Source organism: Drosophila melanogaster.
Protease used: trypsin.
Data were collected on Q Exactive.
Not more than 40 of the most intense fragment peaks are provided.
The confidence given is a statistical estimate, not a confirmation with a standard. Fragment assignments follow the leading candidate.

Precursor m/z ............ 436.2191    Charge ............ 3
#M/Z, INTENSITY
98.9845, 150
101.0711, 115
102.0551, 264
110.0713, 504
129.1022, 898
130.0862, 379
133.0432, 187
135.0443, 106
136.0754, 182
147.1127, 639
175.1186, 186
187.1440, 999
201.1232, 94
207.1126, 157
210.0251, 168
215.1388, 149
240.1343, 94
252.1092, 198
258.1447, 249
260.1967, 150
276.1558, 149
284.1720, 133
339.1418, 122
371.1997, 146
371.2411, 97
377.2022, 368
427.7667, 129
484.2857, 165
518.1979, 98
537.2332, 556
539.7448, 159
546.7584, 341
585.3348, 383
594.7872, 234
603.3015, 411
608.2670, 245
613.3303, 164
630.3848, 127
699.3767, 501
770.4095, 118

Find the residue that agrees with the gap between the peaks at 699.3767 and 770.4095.
A residue mass of 71.0371, that of alanine (A), matches the observed gap of 71.0328.

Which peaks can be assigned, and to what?
102.0551: E immonium
129.1022: y1-H2O
130.0862: y1-NH3
133.0432: C(cam) immonium
147.1127: y1
187.1440: a2
215.1388: b2
258.1447: y2-H2O
276.1558: y2
371.2411: b3
377.2022: y3
484.2857: LRVD internal
537.2332: y4
546.7584: y9++
585.3348: b5
594.7872: y10-NH3++
603.3015: y10++
608.2670: y5
699.3767: b6
770.4095: b7

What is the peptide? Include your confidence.
1. TLRVDNAC[Carbamidomethyl]TEK	99%

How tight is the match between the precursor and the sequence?
Calculation gives m/z 436.2188, hence an error of +0.6 ppm.